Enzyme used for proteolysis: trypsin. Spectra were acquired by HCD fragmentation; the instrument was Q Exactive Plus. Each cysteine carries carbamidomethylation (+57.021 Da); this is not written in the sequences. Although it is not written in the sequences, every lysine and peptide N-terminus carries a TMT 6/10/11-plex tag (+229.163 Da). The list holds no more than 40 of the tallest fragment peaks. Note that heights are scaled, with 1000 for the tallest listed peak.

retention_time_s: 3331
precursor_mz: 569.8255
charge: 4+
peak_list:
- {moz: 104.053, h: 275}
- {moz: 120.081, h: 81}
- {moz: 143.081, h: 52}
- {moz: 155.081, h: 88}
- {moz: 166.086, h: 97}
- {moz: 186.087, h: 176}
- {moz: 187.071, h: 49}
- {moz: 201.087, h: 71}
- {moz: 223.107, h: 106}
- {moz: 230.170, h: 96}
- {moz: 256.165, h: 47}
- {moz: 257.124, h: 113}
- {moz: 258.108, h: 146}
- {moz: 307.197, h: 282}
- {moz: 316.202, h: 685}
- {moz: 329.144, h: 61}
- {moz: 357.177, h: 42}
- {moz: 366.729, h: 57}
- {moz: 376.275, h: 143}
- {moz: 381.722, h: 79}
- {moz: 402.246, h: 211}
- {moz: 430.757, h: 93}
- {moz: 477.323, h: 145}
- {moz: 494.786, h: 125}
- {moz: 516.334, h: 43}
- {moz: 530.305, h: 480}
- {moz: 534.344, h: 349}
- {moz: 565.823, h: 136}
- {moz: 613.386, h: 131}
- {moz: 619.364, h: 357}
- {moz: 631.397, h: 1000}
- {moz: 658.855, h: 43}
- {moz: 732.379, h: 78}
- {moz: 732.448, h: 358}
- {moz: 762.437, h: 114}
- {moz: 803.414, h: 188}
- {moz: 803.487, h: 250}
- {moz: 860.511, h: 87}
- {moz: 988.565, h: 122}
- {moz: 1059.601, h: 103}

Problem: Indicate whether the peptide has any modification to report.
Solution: Modifications to report: none.

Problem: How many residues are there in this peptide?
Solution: Number of residues: 18.

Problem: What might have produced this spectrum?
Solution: FLELAGQAAEGVVMPGTK (prob. 0.99)

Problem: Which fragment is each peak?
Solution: 376.275 [y1 +K] | 477.323 [y2 +T] | 534.344 [y3 +G] | 631.397 [y4 +P] | 316.202 [y4^2] | 762.437 [y5 +M] | 381.722 [y5^2] | 619.364 [b3 +FLE] | 732.448 [b4 +L] | 803.487 [b5 +A] | 860.511 [b6 +G] | 988.565 [b7 +Q] | 1059.601 [b8 +A] | 516.334 [y3-H2O] | 613.386 [y4-H2O] | 307.197 [y4-H2O^2] | 143.081 [internal AA] | 155.081 [internal PG] | 186.087 [internal GQ] | 187.071 [internal EG] | 201.087 [internal AE] | 256.165 [internal GVV] | 257.124 [internal AGQ] | 258.108 [internal AEG] | 329.144 [internal AAEG] | 357.177 [internal AEGV] | 104.053 [immonium M] | 120.081 [immonium F] | 230.170 [intact tag]

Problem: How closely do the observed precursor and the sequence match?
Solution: m/z calculated: 569.8236. Resulting error: +3.4 ppm.

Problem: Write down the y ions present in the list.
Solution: y1, y2, y3, y4 and y5.

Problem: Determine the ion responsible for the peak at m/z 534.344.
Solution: The ion observed at m/z 534.344 is y3. It represents the last 3 residues (GTK), charge 1+.